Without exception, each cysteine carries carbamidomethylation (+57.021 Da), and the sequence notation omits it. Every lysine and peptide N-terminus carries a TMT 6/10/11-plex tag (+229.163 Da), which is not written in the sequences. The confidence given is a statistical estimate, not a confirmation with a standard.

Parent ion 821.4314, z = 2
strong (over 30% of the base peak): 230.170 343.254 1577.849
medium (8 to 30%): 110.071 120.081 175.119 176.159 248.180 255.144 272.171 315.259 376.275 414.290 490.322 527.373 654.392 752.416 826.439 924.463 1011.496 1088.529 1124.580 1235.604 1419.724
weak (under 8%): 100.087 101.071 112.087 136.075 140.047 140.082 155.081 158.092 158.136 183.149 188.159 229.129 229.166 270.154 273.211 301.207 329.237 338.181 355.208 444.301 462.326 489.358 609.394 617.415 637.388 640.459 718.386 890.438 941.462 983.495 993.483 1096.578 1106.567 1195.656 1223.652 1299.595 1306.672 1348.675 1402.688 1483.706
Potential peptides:
* LFFDGDSIVM(ox)PR [high]
Mods: oxidation on M10
Molecular formula: C72[13C]4H117N16[15N]O21S
Theoretical neutral mass: 1640.8435 Da
Precursor error: +2.9 ppm
Bonds covered: 10 of 11
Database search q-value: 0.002
Protein: Uncharacterized protein (NEMVEDRAFT_v1g246686, A7SQ27)
Taxon: Nematostella vectensis
Observed mass: 1640.848 Da
Marked peaks: intact tag = 230.17, b1+ = 343.25, y6-CH4SO+ = 654.39, y8-CH4SO+ = 826.44, a1+ = 315.26, b4+ = 752.42, immonium F = 120.08, b6+ = 924.46, y11-CH4SO+ = 1235.60, y2-NH3+ = 255.14, b2+ = 490.32, b7+ = 1011.50, b8+ = 1124.58, y1+ = 175.12, y2+ = 272.17, y10-CH4SO+ = 1088.53, b9+ = 1223.65, a9+ = 1195.66, y6+ = 718.39, a2+ = 462.33, immonium R-NH3 = 112.09, y9-CH4SO+ = 941.46, y3-CH4SO+ = 355.21, b7-H2O+ = 993.48, a8+ = 1096.58, b3+ = 637.39, y8+ = 890.44, a3+ = 609.39, y11+ = 1299.60, y1-NH3+ = 158.09, b8-H2O+ = 1106.57, a7+ = 983.50

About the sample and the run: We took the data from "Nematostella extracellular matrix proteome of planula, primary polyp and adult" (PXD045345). This one is from Nematostella vectensis. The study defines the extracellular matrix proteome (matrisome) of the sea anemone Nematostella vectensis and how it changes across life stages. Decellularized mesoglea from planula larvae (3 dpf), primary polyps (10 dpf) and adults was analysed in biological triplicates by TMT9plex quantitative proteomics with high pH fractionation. Sample conditions: material: decellularized mesoglea (extracellular matrix). The digestion used trypsin. Acquisition was done on Q Exactive.